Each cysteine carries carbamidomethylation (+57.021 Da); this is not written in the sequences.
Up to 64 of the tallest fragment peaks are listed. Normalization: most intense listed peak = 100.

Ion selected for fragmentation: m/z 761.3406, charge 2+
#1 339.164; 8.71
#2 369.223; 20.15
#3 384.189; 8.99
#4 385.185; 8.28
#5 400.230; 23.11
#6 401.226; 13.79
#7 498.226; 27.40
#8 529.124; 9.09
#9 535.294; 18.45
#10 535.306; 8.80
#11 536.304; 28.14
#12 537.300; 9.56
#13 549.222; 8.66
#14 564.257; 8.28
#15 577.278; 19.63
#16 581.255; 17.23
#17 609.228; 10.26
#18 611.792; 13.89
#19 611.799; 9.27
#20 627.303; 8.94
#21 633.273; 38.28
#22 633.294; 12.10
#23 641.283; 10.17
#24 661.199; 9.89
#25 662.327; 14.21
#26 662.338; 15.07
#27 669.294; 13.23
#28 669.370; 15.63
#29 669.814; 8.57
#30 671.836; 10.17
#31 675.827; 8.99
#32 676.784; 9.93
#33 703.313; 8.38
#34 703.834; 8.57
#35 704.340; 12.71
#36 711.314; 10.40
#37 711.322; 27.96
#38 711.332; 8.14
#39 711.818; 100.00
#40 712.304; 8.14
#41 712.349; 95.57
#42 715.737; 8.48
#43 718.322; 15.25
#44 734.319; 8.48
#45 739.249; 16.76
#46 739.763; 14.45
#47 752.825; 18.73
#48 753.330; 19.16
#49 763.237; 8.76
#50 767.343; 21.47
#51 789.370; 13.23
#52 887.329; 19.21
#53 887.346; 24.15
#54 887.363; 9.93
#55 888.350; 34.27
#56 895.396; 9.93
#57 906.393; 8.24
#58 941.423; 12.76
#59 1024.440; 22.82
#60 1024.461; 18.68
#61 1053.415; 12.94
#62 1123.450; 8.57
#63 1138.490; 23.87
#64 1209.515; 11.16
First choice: SPQANEQSVT(ph)PQR - 75%; alternatively SPQANEQS(ph)VTPQR - 20%
Same sequence; the site is what is uncertain.
Source protein: Serine/arginine repetitive matrix protein 2 (SRRM2, Q9UQ35)
Location: 857-869
Protein's organism: Homo sapiens
Fragment matches under the best match:
b4 384.189
y3 400.230
b5 498.226
y4 581.255
y11²⁺ 669.294
y6-H3PO4 669.370
prec-H3PO4²⁺ 712.349
prec-NH3²⁺ 752.825
prec-NH3²⁺ M+1 753.330
y6 767.343
y7 895.396
b9 941.423
y8 1024.440
b10-H3PO4 1024.461
y9 1138.490
y10 1209.515

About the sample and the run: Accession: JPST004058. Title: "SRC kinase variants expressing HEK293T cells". The sample is from Homo sapiens. Sample conditions: strain: HEK293T; material: cell lysate; extract: TiO2 phosphopeptide enrichment. The proteins underwent trypsin digestion.